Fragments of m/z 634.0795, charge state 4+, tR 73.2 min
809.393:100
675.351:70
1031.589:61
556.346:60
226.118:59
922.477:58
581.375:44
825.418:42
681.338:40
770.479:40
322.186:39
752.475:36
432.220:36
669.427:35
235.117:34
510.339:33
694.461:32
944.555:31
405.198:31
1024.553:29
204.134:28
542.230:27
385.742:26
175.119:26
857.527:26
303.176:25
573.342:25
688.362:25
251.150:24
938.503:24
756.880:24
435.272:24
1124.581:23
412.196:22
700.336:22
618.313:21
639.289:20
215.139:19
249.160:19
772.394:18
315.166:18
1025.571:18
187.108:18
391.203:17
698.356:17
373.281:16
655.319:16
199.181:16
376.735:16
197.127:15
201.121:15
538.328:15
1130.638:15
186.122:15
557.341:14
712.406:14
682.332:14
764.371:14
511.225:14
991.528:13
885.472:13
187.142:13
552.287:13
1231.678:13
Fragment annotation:
186.122 → y2-H2O
187.108 → y2-NH3
204.134 → y2
315.166 → y3-NH3
405.198 → b6++
412.196 → internal-PQW
552.287 → b4
573.342 → y5
618.313 → y10-NH3++
639.289 → internal-PHFEQ
675.351 → y11++
681.338 → b5
688.362 → y6
756.880 → y12++
809.393 → b6
825.418 → y7
922.477 → b7
938.503 → y8
1124.581 → y9
Best hit: [Carbamidomethyl]-LPHFEQLVYPQWLHDLQQGK
Confidence: about even, 50%
Alternatives: LPH[Carbamidomethyl]FEQLVYPQWLHDLQQGK, less likely, 20%; something else, less likely, 30%
Measured neutral mass: 2532.289 Da

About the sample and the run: organism=Escherichia coli. The sample was digested using trypsin. The instrument was Q Exactive, and the fragmentation method was HCD.